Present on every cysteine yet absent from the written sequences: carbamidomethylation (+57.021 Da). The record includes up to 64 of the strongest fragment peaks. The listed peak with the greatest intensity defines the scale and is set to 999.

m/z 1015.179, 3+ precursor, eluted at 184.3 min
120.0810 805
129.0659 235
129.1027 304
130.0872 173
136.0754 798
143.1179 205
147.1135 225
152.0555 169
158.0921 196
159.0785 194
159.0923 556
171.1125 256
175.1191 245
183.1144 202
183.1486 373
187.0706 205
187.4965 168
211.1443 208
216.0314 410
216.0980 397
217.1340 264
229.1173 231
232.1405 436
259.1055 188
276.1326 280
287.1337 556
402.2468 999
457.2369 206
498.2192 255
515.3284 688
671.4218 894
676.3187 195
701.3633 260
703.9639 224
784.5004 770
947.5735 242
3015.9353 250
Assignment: VDLEGTFQMQISQLDYNNYLGVIGIGR (90%)
Modifications: none
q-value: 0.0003
From protein: Large ribosomal subunit assembly factor BipA (typA, B4EZC1)
Position in protein: 199-225
Measured neutral mass: 3042.515 Da
Order taken from the database: V1-E4, G5-N18, G21-V22, G24-I25
Peak assignments: 120.0810 imm. F | 136.0754 imm. Y | 143.1179 int LG-CO | 158.0921 y(1)-NH3 | 159.0785 int GT | 171.1125 int LG | 175.1191 y(1) | 187.0706 int EG | 216.0980 int SQ | 229.1173 int DL | 232.1405 y(2) | 276.1326 int FQ | 402.2468 y(4) | 457.2369 b(4) | 515.3284 y(5) | 671.4218 y(7) | 784.5004 y(8) | 947.5735 y(9)

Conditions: The study's record names Candida albicans and Proteus mirabilis HI4320. Conditions of this sample: strain: HI4320; medium: KBM cell culture medium; treatment: none (unconditioned medium); time: 5 h. The proteins were cleaved with trypsin. The measurements were made on Q Exactive HF.